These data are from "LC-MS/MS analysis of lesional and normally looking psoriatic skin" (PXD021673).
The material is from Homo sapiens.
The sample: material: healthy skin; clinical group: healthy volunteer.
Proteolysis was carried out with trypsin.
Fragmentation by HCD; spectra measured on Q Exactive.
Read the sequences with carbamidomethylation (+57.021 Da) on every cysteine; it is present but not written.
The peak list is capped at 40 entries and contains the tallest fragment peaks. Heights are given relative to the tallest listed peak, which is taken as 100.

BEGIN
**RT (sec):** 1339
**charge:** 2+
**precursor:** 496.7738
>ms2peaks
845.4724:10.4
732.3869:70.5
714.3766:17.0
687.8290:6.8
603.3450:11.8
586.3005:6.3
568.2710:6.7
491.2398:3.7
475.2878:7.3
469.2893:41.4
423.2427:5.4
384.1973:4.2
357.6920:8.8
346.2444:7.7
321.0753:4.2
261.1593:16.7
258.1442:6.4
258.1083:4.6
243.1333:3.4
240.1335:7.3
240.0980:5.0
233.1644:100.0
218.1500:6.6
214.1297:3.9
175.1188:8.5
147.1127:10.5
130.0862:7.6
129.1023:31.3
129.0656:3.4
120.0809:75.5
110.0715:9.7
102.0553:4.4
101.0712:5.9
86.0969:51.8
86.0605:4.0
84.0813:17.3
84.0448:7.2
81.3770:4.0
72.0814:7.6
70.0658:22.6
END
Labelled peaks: 147.1127 (y_1 +K); 218.1500 (y_2 +A); 346.2444 (y_3 +K); 475.2878 (y_4 +E); 603.3450 (y_5 +Q); 732.3869 (y_6 +E); 845.4724 (y_7 +I); 423.2427 (y_7^2+); 261.1593 (b_2 +FI); 129.1023 (y_1-H2O); 130.0862 (y_1-NH3); 714.3766 (y_6-H2O); 357.6920 (y_6-H2O^2+); 233.1644 (a_2); 240.0980 (internal-EQ-H2O); 240.1335 (internal-EK-H2O); 243.1333 (internal-IE); 258.1083 (internal-EQ); 258.1442 (internal-EK); 84.0448 (Imm-E-H2O); 84.0813 (Imm-K-NH3); 86.0969 (Imm-L/I); 101.0712 (Imm-Q); 102.0553 (Imm-E); 120.0809 (Imm-F)
Interpretation: FIEQEKAK
Estimated confidence: firm, 99%
Other possibilities: none close
Modified residues: none; Share of listed intensity explained: 79%; Bond coverage: 7 of 7; Taxon: Homo sapiens; Order taken from the database: none